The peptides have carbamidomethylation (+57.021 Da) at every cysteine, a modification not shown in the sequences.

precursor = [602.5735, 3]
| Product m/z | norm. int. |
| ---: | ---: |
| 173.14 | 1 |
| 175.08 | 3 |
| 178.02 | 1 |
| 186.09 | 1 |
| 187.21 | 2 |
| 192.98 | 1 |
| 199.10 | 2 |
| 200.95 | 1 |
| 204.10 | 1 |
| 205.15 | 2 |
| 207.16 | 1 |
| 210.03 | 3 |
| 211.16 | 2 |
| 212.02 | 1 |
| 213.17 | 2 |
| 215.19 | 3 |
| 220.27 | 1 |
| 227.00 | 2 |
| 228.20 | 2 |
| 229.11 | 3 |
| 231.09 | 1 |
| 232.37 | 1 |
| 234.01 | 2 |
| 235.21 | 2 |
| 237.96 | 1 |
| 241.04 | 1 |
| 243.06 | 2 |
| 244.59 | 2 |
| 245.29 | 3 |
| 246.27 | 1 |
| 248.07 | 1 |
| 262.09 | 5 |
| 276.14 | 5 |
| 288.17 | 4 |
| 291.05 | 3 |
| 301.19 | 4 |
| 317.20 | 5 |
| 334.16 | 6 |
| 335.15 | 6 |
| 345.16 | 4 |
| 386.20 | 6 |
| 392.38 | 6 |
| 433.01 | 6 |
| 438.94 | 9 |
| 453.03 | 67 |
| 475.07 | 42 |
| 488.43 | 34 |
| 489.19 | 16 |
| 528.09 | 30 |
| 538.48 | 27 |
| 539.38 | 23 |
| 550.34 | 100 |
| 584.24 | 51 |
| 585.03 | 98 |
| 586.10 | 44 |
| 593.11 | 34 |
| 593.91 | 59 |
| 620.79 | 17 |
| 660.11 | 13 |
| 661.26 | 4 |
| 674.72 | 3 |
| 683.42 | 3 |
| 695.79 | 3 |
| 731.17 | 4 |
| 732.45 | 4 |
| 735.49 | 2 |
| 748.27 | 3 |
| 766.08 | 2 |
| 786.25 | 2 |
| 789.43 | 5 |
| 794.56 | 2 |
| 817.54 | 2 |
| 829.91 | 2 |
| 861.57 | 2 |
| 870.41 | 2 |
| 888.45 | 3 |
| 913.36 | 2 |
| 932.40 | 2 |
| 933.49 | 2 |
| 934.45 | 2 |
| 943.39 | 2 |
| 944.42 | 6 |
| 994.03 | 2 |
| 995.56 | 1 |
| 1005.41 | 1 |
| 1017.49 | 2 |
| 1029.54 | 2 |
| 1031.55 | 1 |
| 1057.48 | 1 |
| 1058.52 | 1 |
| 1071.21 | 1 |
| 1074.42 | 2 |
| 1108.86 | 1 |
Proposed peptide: unassigned
Precursor neutral mass: 1804.699 Da

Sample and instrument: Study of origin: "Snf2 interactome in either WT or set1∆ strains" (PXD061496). The sample under study is from Saccharomyces cerevisiae. The study asks whether the histone H3K4 methyltransferase complex SET1C/COMPASS interacts with and methylates the SWI/SNF remodeler subunit Snf2 in vivo. GFP-tagged Snf2 was affinity-purified with GFP nanobodies from wild-type and set1 deletion yeast strains (three biological replicates each, plus untagged controls), and co-purifying proteins and modifications were identified by LC-MS/MS. Conditions of this sample: material: Snf2-GFP affinity purification; extract: GFP nanobody pull-down, in-gel trypsin digest. Proteins were digested with trypsin. The experiment used Orbitrap Fusion as its mass spectrometer. The fragment scans are low resolution (about ±0.5 m/z).